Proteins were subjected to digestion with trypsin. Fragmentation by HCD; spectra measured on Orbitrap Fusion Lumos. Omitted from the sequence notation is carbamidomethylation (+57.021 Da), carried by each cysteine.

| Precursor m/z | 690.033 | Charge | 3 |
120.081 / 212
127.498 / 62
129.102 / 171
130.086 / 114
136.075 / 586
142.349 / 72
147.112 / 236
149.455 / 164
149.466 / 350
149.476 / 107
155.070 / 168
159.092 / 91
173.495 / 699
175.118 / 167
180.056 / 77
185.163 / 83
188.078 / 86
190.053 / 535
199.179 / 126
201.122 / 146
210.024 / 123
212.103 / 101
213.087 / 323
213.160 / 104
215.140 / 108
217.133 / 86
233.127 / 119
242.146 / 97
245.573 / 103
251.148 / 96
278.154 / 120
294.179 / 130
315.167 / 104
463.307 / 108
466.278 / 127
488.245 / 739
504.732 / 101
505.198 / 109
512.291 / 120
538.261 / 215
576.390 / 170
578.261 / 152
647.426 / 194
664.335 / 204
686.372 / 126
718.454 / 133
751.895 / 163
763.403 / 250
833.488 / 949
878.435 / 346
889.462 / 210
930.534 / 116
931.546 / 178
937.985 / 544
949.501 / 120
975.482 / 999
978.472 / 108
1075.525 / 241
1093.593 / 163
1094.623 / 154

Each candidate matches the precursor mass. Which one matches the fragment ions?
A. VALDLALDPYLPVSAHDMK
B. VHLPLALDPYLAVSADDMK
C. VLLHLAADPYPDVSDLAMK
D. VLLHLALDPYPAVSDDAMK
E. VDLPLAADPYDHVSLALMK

Choice C, VLLHLAADPYPDVSDLAMK. The b and y ion matches total 3 for A, 2 for B, 15 for C, 6 for D and 2 for E.

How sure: 0.99
Fragment ions: {"y9": 975.482, "b8": 833.488, "y9++": 488.245, "imm(Y)": 136.075, "y8": 878.435, "internal-DP": 213.087, "y7": 763.403, "y1": 147.112, "y6": 664.335, "b6": 647.426, "y1-H2O": 129.102, "b5": 576.390, "b10": 1093.593, "b7": 718.454, "y2": 278.154, "b9": 930.534, "y1-NH3": 130.086, "b4": 463.307, "b2": 213.160, "a2": 185.163}